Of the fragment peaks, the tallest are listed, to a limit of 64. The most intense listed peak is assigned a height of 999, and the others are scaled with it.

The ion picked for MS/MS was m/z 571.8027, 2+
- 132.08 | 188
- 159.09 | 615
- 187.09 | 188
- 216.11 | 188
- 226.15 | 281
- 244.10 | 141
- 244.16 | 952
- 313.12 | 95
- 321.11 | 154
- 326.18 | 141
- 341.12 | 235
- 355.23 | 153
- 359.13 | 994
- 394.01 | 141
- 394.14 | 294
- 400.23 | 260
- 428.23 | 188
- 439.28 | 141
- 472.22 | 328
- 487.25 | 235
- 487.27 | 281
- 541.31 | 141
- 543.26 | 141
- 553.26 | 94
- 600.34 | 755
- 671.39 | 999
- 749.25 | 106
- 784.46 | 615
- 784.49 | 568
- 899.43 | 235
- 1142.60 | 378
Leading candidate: DGWLALGWPK (near certain)
Modified residues: none
Elemental formula: C56H79N13O13
Calculated monoisotopic mass: 1141.5920 Da
Mass error: -1.0 ppm
Measured neutral mass: 1141.591 Da
Annotation: imm. W = 159.09; y2 = 244.16; b3-H2O = 341.12; b3 = 359.13; internal GWLA = 428.23; b4 = 472.22; y4 = 487.27; b5 = 543.26; y5 = 600.34; y6 = 671.39; y7 = 784.46; b8 = 899.43; precursor = 1142.60

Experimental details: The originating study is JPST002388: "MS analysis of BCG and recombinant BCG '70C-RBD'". The protease here was trypsin. MS used: TripleTOF 5600.